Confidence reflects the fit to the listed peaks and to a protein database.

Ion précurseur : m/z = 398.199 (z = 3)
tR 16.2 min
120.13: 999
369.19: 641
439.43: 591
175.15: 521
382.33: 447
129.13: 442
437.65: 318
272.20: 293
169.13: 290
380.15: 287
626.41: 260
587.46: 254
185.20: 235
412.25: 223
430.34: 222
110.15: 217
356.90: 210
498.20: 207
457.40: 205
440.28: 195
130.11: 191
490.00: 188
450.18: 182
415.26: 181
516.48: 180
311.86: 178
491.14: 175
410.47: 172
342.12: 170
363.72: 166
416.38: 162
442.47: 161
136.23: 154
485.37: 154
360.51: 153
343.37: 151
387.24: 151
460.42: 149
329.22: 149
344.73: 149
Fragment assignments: 175.15 (y1), 272.20 (y2), 369.19 (y3), 185.20 (y3++), 498.20 (y4), 626.41 (y5), 382.33 (y6++), 439.43 (y8++), 169.13 (b2), 430.34 (b5 or y8-H2O++), 110.15 (H immonium), 120.13 (F immonium)
Interpretation: [Gln->pyro-Glu]-QGFGGHKEPPR (confident)
PTMs: cyclisation to pyroglutamate on the N-terminus; Molecular formula: C53H77N17O15; Calculated monoisotopic mass: 1191.5785 Da; Matched intensity: 47%; Cleavages seen: 8 of 10

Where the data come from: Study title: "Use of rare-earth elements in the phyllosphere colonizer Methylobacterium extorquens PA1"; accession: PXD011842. Taxonomy: Methylorubrum extorquens PA1. Conditions of this sample: strain: PA1; material: bacterial cells. Enzymatic digestion was performed using trypsin. The instrument was Orbitrap Fusion, and the fragmentation method was HCD. Fragment m/z values are accurate only to about 0.5.